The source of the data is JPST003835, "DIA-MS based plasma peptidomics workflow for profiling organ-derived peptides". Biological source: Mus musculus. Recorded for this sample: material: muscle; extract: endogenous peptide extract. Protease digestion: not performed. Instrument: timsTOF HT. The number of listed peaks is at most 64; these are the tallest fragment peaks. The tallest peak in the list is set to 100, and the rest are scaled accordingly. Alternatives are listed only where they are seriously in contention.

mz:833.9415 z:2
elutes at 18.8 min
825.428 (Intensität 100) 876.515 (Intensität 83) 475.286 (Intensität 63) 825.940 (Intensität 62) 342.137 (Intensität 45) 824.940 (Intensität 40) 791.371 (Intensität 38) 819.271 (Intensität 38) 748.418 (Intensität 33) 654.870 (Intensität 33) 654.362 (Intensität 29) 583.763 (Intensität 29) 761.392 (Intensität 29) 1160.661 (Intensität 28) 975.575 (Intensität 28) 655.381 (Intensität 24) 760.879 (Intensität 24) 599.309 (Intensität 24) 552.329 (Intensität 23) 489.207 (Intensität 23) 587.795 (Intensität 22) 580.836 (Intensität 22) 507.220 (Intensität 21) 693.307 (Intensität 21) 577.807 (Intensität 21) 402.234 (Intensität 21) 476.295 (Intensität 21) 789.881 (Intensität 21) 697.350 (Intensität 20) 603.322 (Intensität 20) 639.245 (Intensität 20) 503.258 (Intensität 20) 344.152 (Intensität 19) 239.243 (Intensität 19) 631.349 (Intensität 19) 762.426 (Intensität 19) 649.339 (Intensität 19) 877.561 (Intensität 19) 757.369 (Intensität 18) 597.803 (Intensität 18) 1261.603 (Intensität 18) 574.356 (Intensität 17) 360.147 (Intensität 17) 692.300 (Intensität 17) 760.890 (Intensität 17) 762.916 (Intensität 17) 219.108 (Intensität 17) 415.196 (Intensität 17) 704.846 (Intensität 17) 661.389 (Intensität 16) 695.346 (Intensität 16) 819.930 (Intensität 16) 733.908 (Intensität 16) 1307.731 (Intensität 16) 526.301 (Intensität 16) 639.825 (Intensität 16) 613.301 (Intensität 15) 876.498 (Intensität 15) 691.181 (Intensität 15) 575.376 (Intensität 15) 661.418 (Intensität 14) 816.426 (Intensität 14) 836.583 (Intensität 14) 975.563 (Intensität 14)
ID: SGGSAFGQVKSSVSQIK
Est. probability: 99%
Theoretical neutral mass: 1665.8686 Da
Share of listed intensity explained: 52%
Bond coverage: 10 of 16
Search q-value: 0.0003
Precursor neutral mass: 1665.868 Da
Assignments: {"342.137": "b5-H2O", "360.147": "b5", "402.234": "int(VKSS)", "475.286": "y4", "489.207": "b6-H2O", "507.220": "b6", "552.329": "y10^2", "574.356": "y5", "580.836": "y11^2", "587.795": "b13-H2O^2", "654.362": "y12^2", "654.870": "y12^2 isotope", "661.389": "y6", "692.300": "b8", "695.346": "b15-H2O^2", "748.418": "y7", "760.890": "b16^2", "761.392": "b16^2 isotope", "791.371": "b9", "824.940": "p-H2O^2", "825.428": "p-NH3^2", "876.515": "y8", "975.575": "y9", "1160.661": "y11", "1261.603": "b14-H2O", "1307.731": "y12"}